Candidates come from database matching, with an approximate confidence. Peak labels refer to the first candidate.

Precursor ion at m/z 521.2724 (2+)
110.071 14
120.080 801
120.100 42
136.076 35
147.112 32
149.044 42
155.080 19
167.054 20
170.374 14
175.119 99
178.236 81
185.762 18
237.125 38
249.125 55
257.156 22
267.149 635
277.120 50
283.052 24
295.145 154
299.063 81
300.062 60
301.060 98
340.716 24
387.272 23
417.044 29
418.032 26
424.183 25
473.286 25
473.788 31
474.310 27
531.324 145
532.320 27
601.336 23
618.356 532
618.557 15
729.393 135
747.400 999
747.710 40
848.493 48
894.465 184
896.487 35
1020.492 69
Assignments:
- 175.119: y1 +R
- 387.272: y3 +LV
- 474.310: y4 +S
- 531.324: y5 +G
- 618.356: y6 +S
- 747.400: y7 +E
- 894.465: y8 +F
- 295.145: b2 +FF
- 424.183: b3 +E
- 601.336: y6-NH3
- 729.393: y7-H2O
- 267.149: a2
- 249.125: internal-FE-CO
- 277.120: internal-FE
- 120.080: Imm-F
Match: FFESGSLVR [99%]
Modified residues: none
Molecular formula: C48H72N12O14
Calculated mass: 1040.5291 Da
Bonds covered: 7 of 8
Precursor neutral mass: 1040.530 Da

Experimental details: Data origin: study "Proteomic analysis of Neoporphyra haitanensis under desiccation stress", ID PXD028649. Source species: Pyropia haitanensis. Recorded for this sample: material: thalli; treatment: desiccation to 5% relative water content. The protein sample was treated with trypsin for digestion. MS/MS on Orbitrap Fusion Lumos, fragmentation by HCD.